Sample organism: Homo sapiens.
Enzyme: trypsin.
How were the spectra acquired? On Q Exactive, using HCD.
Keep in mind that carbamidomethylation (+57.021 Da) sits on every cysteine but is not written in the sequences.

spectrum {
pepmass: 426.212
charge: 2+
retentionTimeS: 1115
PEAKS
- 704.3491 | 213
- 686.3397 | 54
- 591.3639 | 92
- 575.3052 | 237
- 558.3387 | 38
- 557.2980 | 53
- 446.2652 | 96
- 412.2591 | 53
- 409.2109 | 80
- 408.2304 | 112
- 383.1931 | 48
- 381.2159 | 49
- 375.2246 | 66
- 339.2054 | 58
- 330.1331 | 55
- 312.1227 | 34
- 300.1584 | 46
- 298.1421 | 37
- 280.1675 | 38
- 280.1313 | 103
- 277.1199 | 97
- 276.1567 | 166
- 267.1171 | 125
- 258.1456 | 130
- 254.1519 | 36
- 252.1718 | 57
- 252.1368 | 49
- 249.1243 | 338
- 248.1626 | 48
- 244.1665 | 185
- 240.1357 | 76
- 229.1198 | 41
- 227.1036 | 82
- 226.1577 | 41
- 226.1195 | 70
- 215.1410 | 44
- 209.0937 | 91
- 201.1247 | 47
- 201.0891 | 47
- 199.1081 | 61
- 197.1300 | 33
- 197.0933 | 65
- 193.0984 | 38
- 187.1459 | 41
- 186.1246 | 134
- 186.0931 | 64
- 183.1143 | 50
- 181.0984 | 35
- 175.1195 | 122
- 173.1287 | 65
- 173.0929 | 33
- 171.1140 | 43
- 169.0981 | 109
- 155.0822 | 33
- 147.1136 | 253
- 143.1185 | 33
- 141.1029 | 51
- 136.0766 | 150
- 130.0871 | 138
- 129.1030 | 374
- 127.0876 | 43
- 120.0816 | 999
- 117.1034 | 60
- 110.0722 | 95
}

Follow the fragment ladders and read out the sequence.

Since the precursor at m/z 426.212 has charge 2+, its neutral mass is 850.409 Da.

With water plus a proton (19.018) as the starting point, the y ladder from the C-terminus reads:
y1 147.1136: +128.0958 = K
y2 276.1567: +129.0431 = E
y3 375.2246: +99.0679 = V
y4 446.2652: +71.0406 = A
y5 575.3052: +129.0400 = E
y6 704.3491: +129.0439 = E
From the final y ion to the whole peptide (MH+): 147.07 = F

With a calculated mass of 850.407 Da, FEEAVEK is the matched peptide.

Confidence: 0.99
Identified fragments:
| m/z | ion |
|---|---|
| 120.0816 | immonium F |
| 129.1030 | y1-H2O |
| 130.0871 | y1-NH3 |
| 143.1185 | internal AV-CO |
| 147.1136 | y1 |
| 171.1140 | internal AV |
| 173.0929 | internal EA-CO |
| 201.0891 | internal EA |
| 201.1247 | internal VE-CO |
| 229.1198 | internal VE |
| 249.1243 | a2 |
| 258.1456 | y2-H2O |
| 276.1567 | y2 |
| 277.1199 | b2 |
| 300.1584 | internal EAV |
| 312.1227 | internal EEA-H2O |
| 330.1331 | internal EEA |
| 375.2246 | y3 |
| 446.2652 | y4 |
| 557.2980 | y5-H2O |
| 575.3052 | y5 |
| 686.3397 | y6-H2O |
| 704.3491 | y6 |